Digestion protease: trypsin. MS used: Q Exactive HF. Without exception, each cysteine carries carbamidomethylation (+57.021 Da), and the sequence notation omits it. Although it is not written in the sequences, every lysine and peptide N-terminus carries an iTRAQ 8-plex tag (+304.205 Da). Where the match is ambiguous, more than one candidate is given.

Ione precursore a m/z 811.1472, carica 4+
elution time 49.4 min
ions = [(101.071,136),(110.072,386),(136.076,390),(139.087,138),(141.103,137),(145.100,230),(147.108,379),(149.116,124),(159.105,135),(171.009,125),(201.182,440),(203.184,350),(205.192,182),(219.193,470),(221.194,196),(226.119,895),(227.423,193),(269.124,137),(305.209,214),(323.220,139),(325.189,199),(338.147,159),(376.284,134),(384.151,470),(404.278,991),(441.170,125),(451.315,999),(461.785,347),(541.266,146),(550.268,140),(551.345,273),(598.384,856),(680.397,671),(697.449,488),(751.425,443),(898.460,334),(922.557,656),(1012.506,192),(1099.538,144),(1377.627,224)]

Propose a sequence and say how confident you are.
  VFEAM[Oxidation]NSYDLGCGPGGGDTAPQVFK - very high

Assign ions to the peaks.
101.07  imm(Q)
136.08  imm(Y)
226.12  internal-PQ
269.12  internal-GPGG
305.21  intact tag
376.28  a1
384.15  internal-PGGGD
404.28  b1
451.32  y1
461.79  y5^2
551.35  b2
598.38  y2
680.40  b3
697.45  y3
751.43  b4
898.46  b5
922.56  y5
1012.51  b6
1099.54  b7
1377.63  b9

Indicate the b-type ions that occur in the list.
b1, b2, b3, b4, b5, b6, b7 and b9.

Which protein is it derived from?
Uncharacterized protein (LOC102189753, A0A452FKE5), residues 605 to 629; the same sequence is also encoded elsewhere (other genes: 1).

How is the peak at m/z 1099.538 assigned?
Ion b7 is the peak at m/z 1099.538: the first 7 residues (VFEAMNS), charge 1+.

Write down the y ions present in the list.
y1, y2, y3 and y5.